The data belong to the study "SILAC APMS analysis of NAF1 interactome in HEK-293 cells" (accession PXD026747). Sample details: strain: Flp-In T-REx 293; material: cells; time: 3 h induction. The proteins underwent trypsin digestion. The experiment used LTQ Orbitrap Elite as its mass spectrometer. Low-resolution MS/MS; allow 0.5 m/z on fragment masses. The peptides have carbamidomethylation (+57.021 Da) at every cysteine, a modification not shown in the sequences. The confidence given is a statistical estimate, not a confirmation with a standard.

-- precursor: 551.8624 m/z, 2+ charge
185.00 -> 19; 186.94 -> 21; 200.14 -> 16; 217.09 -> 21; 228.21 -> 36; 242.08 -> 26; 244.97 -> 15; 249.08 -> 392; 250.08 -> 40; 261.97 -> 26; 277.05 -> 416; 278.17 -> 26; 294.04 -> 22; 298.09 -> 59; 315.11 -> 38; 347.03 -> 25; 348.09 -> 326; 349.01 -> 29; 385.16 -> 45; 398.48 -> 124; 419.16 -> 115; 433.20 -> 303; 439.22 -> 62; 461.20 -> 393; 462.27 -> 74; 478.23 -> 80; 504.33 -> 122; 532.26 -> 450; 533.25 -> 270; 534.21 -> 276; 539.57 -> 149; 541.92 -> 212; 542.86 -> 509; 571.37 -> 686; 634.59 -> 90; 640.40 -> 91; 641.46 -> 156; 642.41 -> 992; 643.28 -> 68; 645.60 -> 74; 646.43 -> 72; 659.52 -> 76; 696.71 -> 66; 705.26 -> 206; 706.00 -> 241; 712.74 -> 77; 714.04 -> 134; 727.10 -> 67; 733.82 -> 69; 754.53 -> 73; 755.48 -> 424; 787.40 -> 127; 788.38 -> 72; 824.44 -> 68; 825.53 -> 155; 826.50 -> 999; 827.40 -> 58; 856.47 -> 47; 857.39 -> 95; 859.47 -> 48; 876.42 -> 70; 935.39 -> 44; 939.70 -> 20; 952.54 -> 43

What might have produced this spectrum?
1. YLAIAPPIIK[+4.0251]: very strong, 99%

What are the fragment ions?
| m/z | ion |
|---|---|
| 571.37 | y5+ |
| 642.41 | y6+ |
| 755.48 | y7+ |
| 826.50 | y8+ |
| 277.05 | b2+ |
| 348.09 | b3+ |
| 461.20 | b4+ |
| 532.26 | b5+ |
| 952.54 | b9+ |
| 249.08 | a2+ |
| 433.20 | a4+ |
| 542.86 | p-H2O++ |
| 462.27 | b4+ M+1 |
| 643.28 | y6+ M+1 |
| 827.40 | y8+ M+1 |